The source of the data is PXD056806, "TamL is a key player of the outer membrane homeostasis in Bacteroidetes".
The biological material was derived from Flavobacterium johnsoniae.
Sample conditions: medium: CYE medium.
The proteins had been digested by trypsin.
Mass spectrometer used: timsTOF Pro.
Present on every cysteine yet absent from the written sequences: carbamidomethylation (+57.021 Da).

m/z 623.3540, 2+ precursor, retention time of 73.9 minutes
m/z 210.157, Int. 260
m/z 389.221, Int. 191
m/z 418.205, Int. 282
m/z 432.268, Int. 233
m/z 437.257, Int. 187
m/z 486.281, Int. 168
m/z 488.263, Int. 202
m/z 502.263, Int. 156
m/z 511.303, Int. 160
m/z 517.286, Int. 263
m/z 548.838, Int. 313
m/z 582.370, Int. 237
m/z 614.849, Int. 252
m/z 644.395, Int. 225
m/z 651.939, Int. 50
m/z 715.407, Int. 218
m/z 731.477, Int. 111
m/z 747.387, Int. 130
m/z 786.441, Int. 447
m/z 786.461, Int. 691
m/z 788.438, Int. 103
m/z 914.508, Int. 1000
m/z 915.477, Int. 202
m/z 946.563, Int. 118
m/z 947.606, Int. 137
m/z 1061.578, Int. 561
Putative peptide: ALFGAAAPLWTK - high
Modified residues: none
Theoretical neutral mass: 1244.6917 Da
Mass error: +1.4 ppm
Bond coverage: 5 of 11
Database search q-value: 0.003
Protein: Alpha/beta hydrolase fold protein (Fjoh_3736, A5FDH2)
Position in protein: 153-164
Protein's organism: Flavobacterium johnsoniae
Order not fixed by the main ion series: A1-L2, A7-K12
Ion assignments: b4 at 389.221, precursor-17^2 at 614.849, y6 at 715.407, y7 at 786.441, y9 at 914.508, y10 at 1061.578